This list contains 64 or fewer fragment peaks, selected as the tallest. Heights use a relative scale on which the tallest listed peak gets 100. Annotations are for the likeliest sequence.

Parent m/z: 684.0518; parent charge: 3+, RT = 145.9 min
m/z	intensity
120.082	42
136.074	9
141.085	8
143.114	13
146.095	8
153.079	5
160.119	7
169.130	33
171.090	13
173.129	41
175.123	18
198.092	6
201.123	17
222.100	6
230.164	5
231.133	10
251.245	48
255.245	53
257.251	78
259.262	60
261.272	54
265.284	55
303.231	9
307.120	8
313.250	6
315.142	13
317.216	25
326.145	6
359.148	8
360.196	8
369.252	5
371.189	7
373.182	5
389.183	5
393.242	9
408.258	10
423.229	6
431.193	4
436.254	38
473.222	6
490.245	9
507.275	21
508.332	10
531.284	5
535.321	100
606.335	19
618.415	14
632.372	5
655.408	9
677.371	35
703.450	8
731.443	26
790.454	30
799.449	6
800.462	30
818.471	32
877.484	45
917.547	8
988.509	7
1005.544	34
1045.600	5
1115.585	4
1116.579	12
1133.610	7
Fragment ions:
| m/z | ion |
|---|---|
| 360.196 | y3+ +GQR |
| 606.335 | y5+ +VF |
| 677.371 | y6+ +A |
| 790.454 | y7+ +L |
| 877.484 | y8+ +S |
| 1005.544 | y9+ +Q |
| 1133.610 | y10+ +Q |
| 436.254 | b1+ +[+304.2071]-M |
| 535.321 | b2+ +V |
| 632.372 | b3+ +P |
| 731.443 | b4+ +V |
| 818.471 | b5+ +S |
| 917.547 | b6+ +V |
| 1045.600 | b7+ +Q |
| 490.245 | y4-NH3+ |
| 988.509 | y9-NH3+ |
| 1115.585 | y10-H2O+ |
| 1116.579 | y10-NH3+ |
| 800.462 | b5-H2O+ |
| 408.258 | a1+ |
| 703.450 | a4+ |
| 173.129 | internal SL-CO |
| 201.123 | internal SL |
| 120.082 | imm F |
What it could be:
  [+304.2071]-MVPVSVQQSLAVFGQR, probability 99%
PTMs: a TMTpro tag on the N-terminus
Elemental formula: C85[13C]7H153N23[15N]2O25S
Calculated mass: 2049.1366 Da
Mass error: -1.5 ppm
Cleavages seen: 12 of 15
Observed mass: 2049.134 Da
Order not shown by the fragments: V12-F13, G14-R16

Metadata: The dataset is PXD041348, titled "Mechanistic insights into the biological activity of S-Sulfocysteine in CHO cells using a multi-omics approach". Organism: Cricetulus griseus. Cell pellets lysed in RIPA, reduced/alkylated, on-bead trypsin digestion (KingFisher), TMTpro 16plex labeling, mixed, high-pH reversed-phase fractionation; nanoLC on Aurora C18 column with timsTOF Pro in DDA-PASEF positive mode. Sample details: run type: fraction series; strain: CHO-K1 GS; material: cells; extract: tryptic peptides, high pH reversed-phase fraction; fraction: fraction 4. Protease for the digest: trypsin. Measured on timsTOF Pro.